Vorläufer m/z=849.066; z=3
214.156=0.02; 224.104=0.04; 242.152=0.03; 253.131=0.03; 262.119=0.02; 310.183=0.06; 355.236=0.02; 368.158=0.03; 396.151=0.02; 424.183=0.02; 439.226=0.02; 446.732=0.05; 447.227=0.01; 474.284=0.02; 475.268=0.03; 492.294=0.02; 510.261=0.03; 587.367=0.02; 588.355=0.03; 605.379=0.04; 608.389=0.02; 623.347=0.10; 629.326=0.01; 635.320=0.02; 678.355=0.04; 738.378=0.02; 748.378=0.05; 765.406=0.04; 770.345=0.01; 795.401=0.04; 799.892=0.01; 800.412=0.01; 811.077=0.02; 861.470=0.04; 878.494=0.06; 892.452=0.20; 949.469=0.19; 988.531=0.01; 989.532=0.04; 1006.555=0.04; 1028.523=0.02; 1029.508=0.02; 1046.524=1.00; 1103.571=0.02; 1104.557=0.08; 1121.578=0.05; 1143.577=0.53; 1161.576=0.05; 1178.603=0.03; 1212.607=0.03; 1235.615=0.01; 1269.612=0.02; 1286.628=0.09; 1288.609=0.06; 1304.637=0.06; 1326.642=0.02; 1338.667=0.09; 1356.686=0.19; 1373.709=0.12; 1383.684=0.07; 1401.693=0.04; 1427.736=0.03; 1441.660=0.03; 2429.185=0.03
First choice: QLLHLC[Carbamidomethyl]LQDGGS[Phospho]PPGPGDLAEER[Label:13C(6)] [99%]
Chemical formula: C98[13C]6H168N31O39PS; Calculated monoisotopic mass: 2544.1775 Da; Backbone bonds with an ion: 20 of 22; Protein: Signal-induced proliferation-associated protein 1 (SIPA1, Q96FS4); Residues: 806-828; Species: Homo sapiens; Neutral mass: 2544.176 Da; Residues whose order the peaks leave open: Q1-L2, E22-R23
Peak assignments:
214.156=0.02 <a2>; 224.104=0.04 <n/a>; 242.152=0.03 <b2>; 253.131=0.03 <n/a>; 262.119=0.02 <n/a>; 310.183=0.06 <y2>; 355.236=0.02 <b3>; 368.158=0.03 <n/a>; 396.151=0.02 <n/a>; 424.183=0.02 <int. PGPGD>; 439.226=0.02 <y3>; 446.732=0.05 <y8 2+>; 447.227=0.01 <n/a>; 474.284=0.02 <b4-H2O>; 475.268=0.03 <b4-NH3>; 492.294=0.02 <b4>; 510.261=0.03 <y4>; 587.367=0.02 <b5-H2O>; 588.355=0.03 <b5-NH3>; 605.379=0.04 <b5>; 608.389=0.02 <n/a>; 623.347=0.10 <y5>; 629.326=0.01 <n/a>; 635.320=0.02 <y13-H3PO4 2+>; 678.355=0.04 <n/a>; 738.378=0.02 <y6>; 748.378=0.05 <b6-NH3>; 765.406=0.04 <b6>; 770.345=0.01 <n/a>; 795.401=0.04 <y7>; 799.892=0.01 <n/a>; 800.412=0.01 <n/a>; 811.077=0.02 <n/a>; 861.470=0.04 <b7-NH3>; 878.494=0.06 <b7>; 892.452=0.20 <y8>; 949.469=0.19 <y9>; 988.531=0.01 <b8-H2O>; 989.532=0.04 <b8-NH3>; 1006.555=0.04 <b8>; 1028.523=0.02 <y10-H2O>; 1029.508=0.02 <y10-NH3>; 1046.524=1.00 <y10>; 1103.571=0.02 <b9-H2O>; 1104.557=0.08 <b9-NH3>; 1121.578=0.05 <b9>; 1143.577=0.53 <y11>; 1161.576=0.05 <b10-NH3>; 1178.603=0.03 <b10>; 1212.607=0.03 <y12-H3PO4>; 1235.615=0.01 <b11>; 1269.612=0.02 <y13-H3PO4>; 1286.628=0.09 <n/a>; 1288.609=0.06 <n/a>; 1304.637=0.06 <b12-H3PO4>; 1326.642=0.02 <y14-H3PO4>; 1338.667=0.09 <n/a>; 1356.686=0.19 <n/a>; 1373.709=0.12 <n/a>; 1383.684=0.07 <n/a>; 1401.693=0.04 <b13-H3PO4>; 1427.736=0.03 <n/a>; 1441.660=0.03 <y15-H3PO4>; 2429.185=0.03 <n/a>

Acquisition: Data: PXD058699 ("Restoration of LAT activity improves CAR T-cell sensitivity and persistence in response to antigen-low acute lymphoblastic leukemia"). The biological source of the sample is Homo sapiens. Protease used: trypsin. What were the spectra measured on? Q Exactive HF-X. Fragment m/z values are singly charged equivalents where a charge could be assigned, and as recorded otherwise.